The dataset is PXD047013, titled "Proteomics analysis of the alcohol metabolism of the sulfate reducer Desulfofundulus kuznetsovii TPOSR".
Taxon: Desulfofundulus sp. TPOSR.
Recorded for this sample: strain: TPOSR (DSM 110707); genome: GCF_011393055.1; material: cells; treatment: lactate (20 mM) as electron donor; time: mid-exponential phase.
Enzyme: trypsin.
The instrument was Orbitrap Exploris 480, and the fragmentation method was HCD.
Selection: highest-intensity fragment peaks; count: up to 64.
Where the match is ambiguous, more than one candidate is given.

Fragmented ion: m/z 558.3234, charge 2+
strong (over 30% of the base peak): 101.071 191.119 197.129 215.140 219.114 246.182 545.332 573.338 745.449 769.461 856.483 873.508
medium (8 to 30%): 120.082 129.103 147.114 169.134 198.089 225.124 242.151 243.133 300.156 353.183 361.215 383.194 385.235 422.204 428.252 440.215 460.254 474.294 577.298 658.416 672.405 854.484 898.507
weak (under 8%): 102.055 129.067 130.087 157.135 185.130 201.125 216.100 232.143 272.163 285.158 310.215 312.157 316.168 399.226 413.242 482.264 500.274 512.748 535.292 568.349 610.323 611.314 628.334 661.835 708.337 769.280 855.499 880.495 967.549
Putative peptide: ELQSLALDVK
Estimated confidence: 0.99
Mass error: +7.9 ppm
Explained intensity: 55%
Bonds covered: 7 of 9
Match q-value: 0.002
Order taken from the database: E1-L2, L7-D8
Fragment annotation: 101.071: imm Q, 102.055: a1, 129.103: y1-H2O, 130.087: y1-NH3, 147.114: y1, 157.135: internal LA-CO, 185.130: internal LA, 198.089: internal QS-H2O, 201.125: internal SL, 215.140: a2, 216.100: internal QS, 225.124: b2-H2O, 242.151: internal LQ, 243.133: b2, 246.182: y2, 272.163: internal SLA, 300.156: internal ALD, 353.183: b3-H2O, 399.226: internal ALDV, 413.242: internal LALD, 428.252: y8-H2O++, 440.215: b4-H2O, 474.294: y4, 545.332: y5, 658.416: y6, 745.449: y7, 855.499: y8-H2O, 856.483: y8-NH3, 873.508: y8